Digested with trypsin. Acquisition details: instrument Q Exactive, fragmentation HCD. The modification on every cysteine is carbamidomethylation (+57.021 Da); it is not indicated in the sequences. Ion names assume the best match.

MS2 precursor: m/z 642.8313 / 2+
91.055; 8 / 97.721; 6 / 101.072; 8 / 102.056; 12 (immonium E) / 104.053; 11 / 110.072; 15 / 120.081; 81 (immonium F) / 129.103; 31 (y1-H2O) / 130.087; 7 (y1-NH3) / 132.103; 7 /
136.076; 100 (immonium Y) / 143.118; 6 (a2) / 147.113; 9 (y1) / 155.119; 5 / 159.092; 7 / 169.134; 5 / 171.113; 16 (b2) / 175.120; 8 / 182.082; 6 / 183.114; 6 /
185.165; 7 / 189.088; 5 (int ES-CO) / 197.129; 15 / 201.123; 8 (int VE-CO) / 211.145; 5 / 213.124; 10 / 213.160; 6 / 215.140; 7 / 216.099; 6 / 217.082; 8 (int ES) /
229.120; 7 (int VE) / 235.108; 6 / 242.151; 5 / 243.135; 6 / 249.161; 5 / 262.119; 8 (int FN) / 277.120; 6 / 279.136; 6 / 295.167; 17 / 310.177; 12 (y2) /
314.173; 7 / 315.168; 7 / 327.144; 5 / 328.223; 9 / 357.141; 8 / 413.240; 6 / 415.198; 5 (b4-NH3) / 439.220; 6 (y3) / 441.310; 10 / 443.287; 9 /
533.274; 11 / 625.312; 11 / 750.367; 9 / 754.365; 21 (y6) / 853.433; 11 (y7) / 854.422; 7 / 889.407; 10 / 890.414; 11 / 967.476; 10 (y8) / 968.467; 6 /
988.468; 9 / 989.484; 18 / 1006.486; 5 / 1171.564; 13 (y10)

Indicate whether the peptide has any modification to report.
No, there is none to report.

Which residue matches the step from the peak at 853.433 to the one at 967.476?
Gap of 114.043 observed, consistent with residue mass 114.043 for asparagine (N).

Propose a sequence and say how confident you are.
{"IGFNVESVEYK": "99%"}

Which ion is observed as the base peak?
You are looking at immonium Y at m/z 136.076, which corresponds to the immonium ion of tyrosine.

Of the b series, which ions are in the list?
b2.

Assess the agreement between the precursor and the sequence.
The deviation from the calculated m/z of 642.8272 is +6.4 ppm.

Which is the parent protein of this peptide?
ADP-ribosylation factor 4 (NEMVEDRAFT_v1g238733, A7RJE1), residues 49 to 59 (other genes whose proteins hold it: 1).